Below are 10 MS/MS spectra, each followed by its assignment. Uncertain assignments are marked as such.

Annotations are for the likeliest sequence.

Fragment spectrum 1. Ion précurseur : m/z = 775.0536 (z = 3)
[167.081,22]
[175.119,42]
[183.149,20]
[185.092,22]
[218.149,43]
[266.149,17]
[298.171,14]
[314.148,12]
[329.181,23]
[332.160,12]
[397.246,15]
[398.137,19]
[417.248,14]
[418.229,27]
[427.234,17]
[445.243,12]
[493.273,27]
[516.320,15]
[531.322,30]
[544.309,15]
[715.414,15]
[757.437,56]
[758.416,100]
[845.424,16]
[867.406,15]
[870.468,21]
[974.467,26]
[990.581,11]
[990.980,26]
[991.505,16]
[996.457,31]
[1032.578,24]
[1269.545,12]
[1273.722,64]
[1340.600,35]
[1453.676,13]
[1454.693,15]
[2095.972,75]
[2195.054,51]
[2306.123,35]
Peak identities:
y(18)	2095.97
y(19)	2195.05
y(2)	218.15
y(11)	1340.60
y(8)	996.46
y(4)	493.27
y(17)++	990.98
y(3)-NH3	329.18
b(8)	870.47
y(7)	845.42
y(12)	1453.68
y(10)	1269.55
int. GQQ	314.15
Likeliest peptide: KVDGQQTIIAC[+57.0215]IESHQFQAK, carrying a sodium ion in place of a proton (+21.982 Da) at an undetermined site [90%]
Source protein: F-actin-capping protein subunit alpha-2 (Capza2, Q3T1K5); Taxon: Rattus norvegicus

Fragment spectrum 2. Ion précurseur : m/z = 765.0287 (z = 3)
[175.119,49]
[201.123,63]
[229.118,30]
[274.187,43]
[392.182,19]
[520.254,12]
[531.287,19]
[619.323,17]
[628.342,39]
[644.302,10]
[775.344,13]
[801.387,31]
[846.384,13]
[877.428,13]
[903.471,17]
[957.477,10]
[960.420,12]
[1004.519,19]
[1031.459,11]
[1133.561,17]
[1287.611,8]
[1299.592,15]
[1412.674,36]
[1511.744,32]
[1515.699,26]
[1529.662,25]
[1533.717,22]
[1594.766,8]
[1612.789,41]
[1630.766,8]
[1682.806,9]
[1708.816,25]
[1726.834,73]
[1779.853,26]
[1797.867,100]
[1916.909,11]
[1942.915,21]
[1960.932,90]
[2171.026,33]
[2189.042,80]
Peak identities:
y(1)	175.12
y(2)	274.19
y(9)	1004.52
y(8)	903.47
y(10)	1133.56
y(5)	619.32
b(7)	846.38
b(6)	775.34
y(4)	520.25
b(8)	960.42
b(9)	1031.46
b(5)	644.30
y(15)-H2O	1630.77
Likeliest peptide: KWEEAMANAQETGNLVMDVR at M+1 [95%]
Molecular formula: C96H154N28O33S2; Calculated mass: 2291.0675 Da; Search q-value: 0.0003

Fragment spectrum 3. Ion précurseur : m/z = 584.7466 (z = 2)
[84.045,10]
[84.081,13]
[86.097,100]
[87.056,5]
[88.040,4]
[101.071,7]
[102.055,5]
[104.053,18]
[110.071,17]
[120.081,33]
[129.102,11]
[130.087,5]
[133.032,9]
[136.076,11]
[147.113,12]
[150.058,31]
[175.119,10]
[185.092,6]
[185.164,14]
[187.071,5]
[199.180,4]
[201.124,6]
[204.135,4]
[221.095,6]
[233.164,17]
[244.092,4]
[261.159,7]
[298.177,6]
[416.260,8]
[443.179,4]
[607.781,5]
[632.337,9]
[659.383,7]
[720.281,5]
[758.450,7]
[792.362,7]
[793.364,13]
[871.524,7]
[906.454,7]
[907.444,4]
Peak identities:
imm(L/I)	86.10
y(1)	150.06
imm(M)	104.05
imm(Y)	136.08
imm(E-H2O)	84.05
y(2)	221.10
b(6)	720.28
imm(E)	102.06
a(1)	87.06
imm(D)	88.04
int. PTDE	443.18
Likeliest peptide: NPTDEYLDAM [60%]

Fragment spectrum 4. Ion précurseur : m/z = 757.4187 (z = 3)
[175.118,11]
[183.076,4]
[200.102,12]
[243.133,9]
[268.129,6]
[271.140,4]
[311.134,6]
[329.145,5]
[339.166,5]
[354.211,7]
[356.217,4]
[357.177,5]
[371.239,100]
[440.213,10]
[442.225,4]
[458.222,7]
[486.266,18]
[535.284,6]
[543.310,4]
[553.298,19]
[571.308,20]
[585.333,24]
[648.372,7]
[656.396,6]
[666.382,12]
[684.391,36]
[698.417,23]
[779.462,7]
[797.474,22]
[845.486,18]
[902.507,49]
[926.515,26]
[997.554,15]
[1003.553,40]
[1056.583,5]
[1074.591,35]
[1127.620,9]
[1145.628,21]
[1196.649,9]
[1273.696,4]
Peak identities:
y(3)	371.24
y(8)	902.51
y(9)	1003.55
b(7)	684.39
y(10)	1074.59
b(9)	926.52
y(5)	585.33
y(6)	698.42
b(8)	797.47
y(11)	1145.63
b(6)	571.31
b(6)-H2O	553.30
y(7)	845.49
y(4)	486.27
b(10)	997.55
b(7)-H2O	666.38
int. AQ	200.10
y(1)	175.12
b(5)-H2O	440.21
int. LE	243.13
b(12)	1196.65
y(11)-H2O	1127.62
b(5)	458.22
y(3)-NH3	354.21
b(8)-H2O	779.46
a(7)	656.40
b(3)-H2O	268.13
int. EAQ-H2O	311.13
b(4)-H2O	339.17
int. EAQ	329.15
b(4)	357.18
y(10)-H2O	1056.58
a(6)	543.31
int. LLE	356.22
int. LEAQ	442.23
y(12)	1273.70
int. AQA	271.14
Likeliest peptide: PSTATLLLEAQAATGFLVDPVR [90%]
Molecular formula: C102H168N26O32; Calculated mass: 2269.2318 Da; Error: +1.1 ppm

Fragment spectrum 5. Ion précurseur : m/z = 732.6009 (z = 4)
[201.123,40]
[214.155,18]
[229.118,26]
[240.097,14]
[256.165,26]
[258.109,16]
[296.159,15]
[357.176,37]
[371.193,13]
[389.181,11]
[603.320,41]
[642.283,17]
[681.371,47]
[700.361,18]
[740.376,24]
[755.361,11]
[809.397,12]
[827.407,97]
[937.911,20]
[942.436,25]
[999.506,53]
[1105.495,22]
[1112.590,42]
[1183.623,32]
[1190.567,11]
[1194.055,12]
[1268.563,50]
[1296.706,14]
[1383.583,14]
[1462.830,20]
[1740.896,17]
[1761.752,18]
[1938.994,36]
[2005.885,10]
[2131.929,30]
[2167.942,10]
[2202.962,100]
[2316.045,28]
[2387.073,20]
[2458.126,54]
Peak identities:
y(18)	2202.96
y(7)	827.41
y(21)	2458.13
y(10)	1268.56
y(5)	603.32
a(2)	201.12
b(3)	357.18
y(17)	2131.93
y(19)	2316.05
b(2)	229.12
int. IAA	256.17
y(8)	942.44
y(6)	740.38
y(9)	1105.50
y(15)++	937.91
y(20)	2387.07
y(14)	1761.75
int. EQ	258.11
int. EQ-H2O	240.10
y(11)	1383.58
int. EQI	371.19
y(20)++	1194.06
y(7)-H2O	809.40
Likeliest peptide: VEQIAAIAQELNELDYYDSHNVNTR + a sodium ion in place of a proton (+21.982 Da) (site open) [90%]

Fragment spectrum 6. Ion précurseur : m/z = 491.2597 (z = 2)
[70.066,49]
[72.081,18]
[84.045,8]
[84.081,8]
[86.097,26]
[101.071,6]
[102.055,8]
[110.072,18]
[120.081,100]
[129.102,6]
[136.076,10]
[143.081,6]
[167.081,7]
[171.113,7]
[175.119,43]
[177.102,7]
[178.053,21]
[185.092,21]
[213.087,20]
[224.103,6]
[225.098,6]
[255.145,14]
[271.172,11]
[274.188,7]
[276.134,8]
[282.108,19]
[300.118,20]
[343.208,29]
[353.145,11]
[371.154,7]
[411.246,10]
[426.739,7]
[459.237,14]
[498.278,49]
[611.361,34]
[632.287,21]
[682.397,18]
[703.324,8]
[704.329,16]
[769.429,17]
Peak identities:
y(4)	498.28
y(1)	175.12
y(5)	611.36
imm(L/I)	86.10
a(2)	185.09
b(3)	300.12
b(2)	213.09
b(3)-H2O	282.11
y(6)	682.40
imm(V)	72.08
imm(H)	110.07
y(7)	769.43
b(4)-H2O	353.15
y(3)	411.25
imm(E-H2O)	84.05
imm(E)	102.06
y(2)	274.19
b(4)	371.15
int. SH	225.10
Likeliest peptide: [+26.0157]-EGSALSHVR [70%]

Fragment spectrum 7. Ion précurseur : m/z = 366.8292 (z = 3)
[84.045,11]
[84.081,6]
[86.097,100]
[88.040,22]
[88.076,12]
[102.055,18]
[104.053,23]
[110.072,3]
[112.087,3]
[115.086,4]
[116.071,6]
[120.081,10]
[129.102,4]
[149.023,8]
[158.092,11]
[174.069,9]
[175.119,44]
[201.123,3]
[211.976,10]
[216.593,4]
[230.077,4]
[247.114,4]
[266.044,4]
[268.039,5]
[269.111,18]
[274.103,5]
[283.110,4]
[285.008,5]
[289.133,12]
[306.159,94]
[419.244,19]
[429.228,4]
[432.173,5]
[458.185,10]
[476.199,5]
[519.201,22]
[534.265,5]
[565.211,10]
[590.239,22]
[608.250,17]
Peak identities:
imm(L/I)	86.10
y(1)	175.12
imm(M)	104.05
imm(D)	88.04
y(3)	419.24
imm(E)	102.06
y(1)-NH3	158.09
imm(E-H2O)	84.05
b(4)	565.21
imm(K-NH3)	84.08
y(4)	534.27
b(4)-H2O++	274.10
b(4)++	283.11
imm(R-NH3)	112.09
Likeliest peptide: KEC[+57.0215]M[+15.9949]DMLR [30%]

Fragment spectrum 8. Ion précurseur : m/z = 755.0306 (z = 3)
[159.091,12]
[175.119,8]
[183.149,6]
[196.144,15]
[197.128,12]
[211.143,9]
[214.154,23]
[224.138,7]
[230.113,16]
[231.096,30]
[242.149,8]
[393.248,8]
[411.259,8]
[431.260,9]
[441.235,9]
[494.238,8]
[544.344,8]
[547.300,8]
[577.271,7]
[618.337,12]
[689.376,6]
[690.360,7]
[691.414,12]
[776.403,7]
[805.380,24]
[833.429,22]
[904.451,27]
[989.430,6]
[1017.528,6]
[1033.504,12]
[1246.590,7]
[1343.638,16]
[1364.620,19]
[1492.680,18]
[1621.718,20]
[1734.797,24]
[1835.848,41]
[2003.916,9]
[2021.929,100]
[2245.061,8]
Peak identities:
y(18)	2021.93
y(17)	1835.85
y(16)	1734.80
a(2)	214.15
y(8)	833.43
y(15)	1621.72
y(13)	1364.62
y(14)	1492.68
int. SAA	230.11
y(5)	618.34
imm(W)	159.09
y(10)	1033.50
y(18)-H2O	2003.92
y(1)	175.12
y(4)	547.30
b(2)	242.15
b(2)-H2O	224.14
y(7)	776.40
y(6)	689.38
Likeliest peptide: QIWTLEQPPDEAGSAAVC[+57.0215]LR, carrying a sodium ion in place of a proton (+21.982 Da) at an undetermined site [90%]
Source protein: Fascin (Fscn1, P85845); Taxon: Rattus norvegicus

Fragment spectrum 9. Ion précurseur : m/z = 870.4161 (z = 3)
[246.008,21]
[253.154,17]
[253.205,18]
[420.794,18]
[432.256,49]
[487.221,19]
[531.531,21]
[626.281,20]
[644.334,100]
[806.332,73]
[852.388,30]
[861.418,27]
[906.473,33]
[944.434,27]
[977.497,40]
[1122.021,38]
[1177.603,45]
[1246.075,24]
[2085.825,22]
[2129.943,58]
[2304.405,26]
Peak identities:
y(6)	644.33
y(19)	2129.94
y(4)	432.26
y(11)	1177.60
y(9)	977.50
y(20)++	1122.02
y(8)	906.47
b(15)++	852.39
b(11)-H2O++	626.28
Likeliest peptide: KTHIQDNHDGTYTVAYVPDVTGR and a sodium ion in place of a proton (+21.982 Da), position not fixed by the fragments [40%]

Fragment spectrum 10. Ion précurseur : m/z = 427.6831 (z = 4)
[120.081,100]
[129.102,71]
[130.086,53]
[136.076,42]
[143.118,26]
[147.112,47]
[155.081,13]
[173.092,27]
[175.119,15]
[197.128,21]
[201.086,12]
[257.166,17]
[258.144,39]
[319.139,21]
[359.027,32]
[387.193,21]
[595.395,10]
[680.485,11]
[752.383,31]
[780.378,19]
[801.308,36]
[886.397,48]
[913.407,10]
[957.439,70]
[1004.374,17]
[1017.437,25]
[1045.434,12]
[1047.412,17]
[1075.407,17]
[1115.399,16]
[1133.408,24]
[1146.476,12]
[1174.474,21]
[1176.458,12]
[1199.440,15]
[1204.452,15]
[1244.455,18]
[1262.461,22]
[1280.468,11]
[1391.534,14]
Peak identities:
imm(F)	120.08
y(1)-H2O	129.10
y(1)-NH3	130.09
y(1)	147.11
y(2)-H2O	258.14
b(7)	801.31
a(2)	143.12
a(9)	1017.44
y(3)-H2O	387.19
b(10)	1174.47
a(10)	1146.48
b(9)	1045.43
Likeliest peptide: VAEFTTNLMEEEEK and a calcium ion in place of two protons (+37.947 Da), position not fixed by the fragments [40%]

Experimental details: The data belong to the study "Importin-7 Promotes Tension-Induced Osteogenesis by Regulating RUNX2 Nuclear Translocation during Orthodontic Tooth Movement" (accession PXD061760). The sample analysed here came from Rattus norvegicus. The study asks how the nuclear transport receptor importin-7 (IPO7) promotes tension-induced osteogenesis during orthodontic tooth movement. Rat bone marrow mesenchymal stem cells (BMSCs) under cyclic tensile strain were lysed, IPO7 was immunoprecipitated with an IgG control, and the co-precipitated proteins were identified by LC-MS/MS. The digest was prepared with trypsin. Mass spectrometer used: Q Exactive. Fragment m/z values are singly charged equivalents where a charge could be assigned, and as recorded otherwise.